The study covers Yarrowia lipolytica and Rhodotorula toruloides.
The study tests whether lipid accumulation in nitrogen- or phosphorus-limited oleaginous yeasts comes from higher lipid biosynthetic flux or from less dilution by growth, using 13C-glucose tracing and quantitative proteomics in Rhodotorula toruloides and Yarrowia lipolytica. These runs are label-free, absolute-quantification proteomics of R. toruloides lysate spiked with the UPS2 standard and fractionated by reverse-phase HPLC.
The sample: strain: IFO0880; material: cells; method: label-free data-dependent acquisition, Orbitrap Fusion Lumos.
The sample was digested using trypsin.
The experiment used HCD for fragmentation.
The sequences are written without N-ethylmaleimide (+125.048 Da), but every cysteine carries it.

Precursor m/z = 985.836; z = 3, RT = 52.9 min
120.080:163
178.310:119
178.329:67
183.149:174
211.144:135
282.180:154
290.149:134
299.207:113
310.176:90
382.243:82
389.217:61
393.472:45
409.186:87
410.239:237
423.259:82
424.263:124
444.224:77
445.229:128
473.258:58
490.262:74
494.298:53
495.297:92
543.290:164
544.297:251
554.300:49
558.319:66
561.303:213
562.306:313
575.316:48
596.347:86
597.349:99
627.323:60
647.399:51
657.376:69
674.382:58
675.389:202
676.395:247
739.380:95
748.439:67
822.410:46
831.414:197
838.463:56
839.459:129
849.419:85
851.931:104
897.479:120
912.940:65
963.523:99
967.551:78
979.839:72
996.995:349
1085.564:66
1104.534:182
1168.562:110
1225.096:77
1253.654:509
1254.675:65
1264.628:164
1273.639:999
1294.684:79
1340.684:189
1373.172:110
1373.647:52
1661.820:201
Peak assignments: y9 897.479, y11 1085.564, y11++ 543.290, y13 1253.654, y13++ 627.323, y14 1340.684, y15++ 739.380, y17 1661.820, y17++ 831.414, y18++ 912.940, y20++ 996.995, y22++ 1104.534, y23++ 1168.562, y24++ 1225.096, y25++ 1273.639, y27++ 1373.172, b2 211.144, b3 282.180, b4 410.239, b7 748.439, b9 963.523, b12 1294.684, b16++ 851.931, y17-H2O++ 822.410, y25-H2O++ 1264.628, b5-NH3 490.262, a2 183.149, a4 382.243, precursor-H2O+++ 979.839, internal PSHS 409.186
Match: PLAQPLQSQPAYPSHSPATSPSPLSGSPR - 0.99
Modifications: none
Formula: C130H203N37O42
Calculated monoisotopic mass: 2954.4886 Da
Intensity explained: 58%
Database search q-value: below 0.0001
From protein: Enhancer of mRNA-decapping protein 3 (FGENESH: predicted gene_6.145, A0A0K3CFM4)
Protein positions: 95-123
Protein's organism: Rhodotorula toruloides